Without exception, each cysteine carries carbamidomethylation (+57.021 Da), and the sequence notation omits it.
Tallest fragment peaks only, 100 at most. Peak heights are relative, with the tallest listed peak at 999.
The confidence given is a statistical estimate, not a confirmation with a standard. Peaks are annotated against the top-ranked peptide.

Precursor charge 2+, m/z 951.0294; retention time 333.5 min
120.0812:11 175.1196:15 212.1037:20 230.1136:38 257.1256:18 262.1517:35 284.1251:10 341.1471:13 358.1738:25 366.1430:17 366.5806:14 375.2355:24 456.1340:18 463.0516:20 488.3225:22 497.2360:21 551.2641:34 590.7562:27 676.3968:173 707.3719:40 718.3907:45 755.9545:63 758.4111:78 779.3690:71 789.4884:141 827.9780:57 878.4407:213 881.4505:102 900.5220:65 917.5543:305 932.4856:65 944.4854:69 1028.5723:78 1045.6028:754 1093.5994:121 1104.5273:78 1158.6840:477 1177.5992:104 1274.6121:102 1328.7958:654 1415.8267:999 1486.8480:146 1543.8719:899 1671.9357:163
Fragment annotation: 175.1196 y1 +R | 262.1517 y2 +S | 375.2355 y3 +L | 488.3225 y4 +L | 676.3968 y6 +ST | 789.4884 y7 +L | 917.5543 y8 +Q | 1045.6028 y9 +Q | 1158.6840 y10 +I | 1328.7958 y12 +GL | 1415.8267 y13 +S | 1486.8480 y14 +A | 1543.8719 y15 +G | 1671.9357 y16 +Q | 230.1136 b2 +TQ | 358.1738 b3 +Q | 900.5220 y8-NH3 | 1028.5723 y9-NH3 | 212.1037 b2-H2O | 341.1471 b3-NH3 | 257.1256 internal QQ
Suggested sequence: TQQGASGLIQQLSTLLSR (prob. 99%)
Modified residues: none
Elemental formula: C80H141N25O28
Theoretical neutral mass: 1900.0378 Da
Precursor error: +3.4 ppm
Explained intensity: 79%
Bond coverage: 14 of 17
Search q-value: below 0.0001
Precursor neutral mass: 1900.044 Da
Stretches of unproven order: T1-Q2, G7-L8, S13-T14

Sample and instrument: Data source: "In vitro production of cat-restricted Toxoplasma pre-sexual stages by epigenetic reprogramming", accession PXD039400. Species in the dataset: Homo sapiens and Toxoplasma gondii RH. Recorded for this sample: strain: RH AP2XII-1 mAID / AP2XI-2 mAID; material: infected human foreskin fibroblast cells; genotype: AP2XII-1 and AP2XI-2 conditional double knockdown (auxin-inducible degron); treatment: indole-3-acetic acid (AP2 depletion); time: 48 h; medium: DMEM with 10% fetal bovine serum. The digesting enzyme was trypsin. Acquisition instrument: Q Exactive HF.